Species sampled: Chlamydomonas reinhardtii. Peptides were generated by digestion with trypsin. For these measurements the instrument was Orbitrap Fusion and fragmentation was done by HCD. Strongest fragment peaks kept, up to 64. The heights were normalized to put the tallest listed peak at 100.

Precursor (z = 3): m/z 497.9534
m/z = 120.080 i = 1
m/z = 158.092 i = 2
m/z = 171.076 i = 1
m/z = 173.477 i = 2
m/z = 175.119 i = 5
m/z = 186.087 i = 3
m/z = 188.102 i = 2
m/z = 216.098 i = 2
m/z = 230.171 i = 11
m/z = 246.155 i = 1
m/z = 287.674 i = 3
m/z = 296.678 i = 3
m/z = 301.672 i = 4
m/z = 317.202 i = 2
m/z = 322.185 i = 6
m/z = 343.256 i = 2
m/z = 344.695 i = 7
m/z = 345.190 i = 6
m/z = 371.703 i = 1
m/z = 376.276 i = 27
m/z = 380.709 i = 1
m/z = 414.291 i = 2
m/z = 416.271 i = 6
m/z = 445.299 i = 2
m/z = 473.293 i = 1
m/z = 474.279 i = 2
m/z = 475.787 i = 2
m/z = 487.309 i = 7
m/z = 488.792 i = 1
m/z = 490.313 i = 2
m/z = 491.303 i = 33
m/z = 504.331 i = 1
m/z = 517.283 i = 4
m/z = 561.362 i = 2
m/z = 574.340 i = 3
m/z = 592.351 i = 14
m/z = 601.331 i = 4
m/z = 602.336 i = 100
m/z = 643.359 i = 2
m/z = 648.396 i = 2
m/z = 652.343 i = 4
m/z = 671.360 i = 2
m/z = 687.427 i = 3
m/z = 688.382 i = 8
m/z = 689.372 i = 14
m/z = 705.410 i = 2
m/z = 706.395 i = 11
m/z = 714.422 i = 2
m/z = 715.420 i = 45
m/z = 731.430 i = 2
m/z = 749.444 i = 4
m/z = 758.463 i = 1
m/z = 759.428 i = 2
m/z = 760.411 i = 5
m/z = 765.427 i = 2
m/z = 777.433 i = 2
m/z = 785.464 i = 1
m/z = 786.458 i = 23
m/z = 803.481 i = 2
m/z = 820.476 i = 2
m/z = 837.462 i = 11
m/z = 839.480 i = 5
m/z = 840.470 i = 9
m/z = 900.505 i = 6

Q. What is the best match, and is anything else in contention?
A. [+229.1629]-SVADLANTN[+0.9840]K[+229.1629]
Match confidence: 99%

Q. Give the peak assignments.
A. 602.34 -> b4, 715.42 -> b5, 491.30 -> y2, 376.28 -> y1, 786.46 -> b6, 592.35 -> y3, 689.37 -> y4-NH3, 706.40 -> y4, 230.17 -> tag ion, 688.38 -> y4-H2O, 487.31 -> b3, 344.70 -> y4-H2O^2, 900.51 -> b7, 416.27 -> b2, 345.19 -> y4-NH3^2, 760.41 -> y5-NH3, 287.67 -> y3-H2O^2, 687.43 -> a5, 296.68 -> y3^2, 186.09 -> AN internal, 574.34 -> y3-H2O, 216.10 -> NT internal, 759.43 -> y5-H2O, 317.20 -> b1, 474.28 -> y2-NH3, 188.10 -> NT-CO internal, 777.43 -> y5, 158.09 -> AN-CO internal, 380.71 -> y5-NH3^2, 758.46 -> a6, 473.29 -> y2-H2O, 246.16 -> y2^2

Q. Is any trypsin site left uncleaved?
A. Missed sites: 0.

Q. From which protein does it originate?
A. Uncharacterized protein (CHLRE_18g750047v5, A0A2K3CNK7), residues 4230 to 4239 (not unique: other genes encoding it, 3).

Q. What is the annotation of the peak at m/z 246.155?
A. It is y2^2 at m/z 246.155: the last 2 residues (NK), charge 2+.

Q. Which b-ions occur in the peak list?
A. b1, b2, b3, b4, b5, b6 and b7.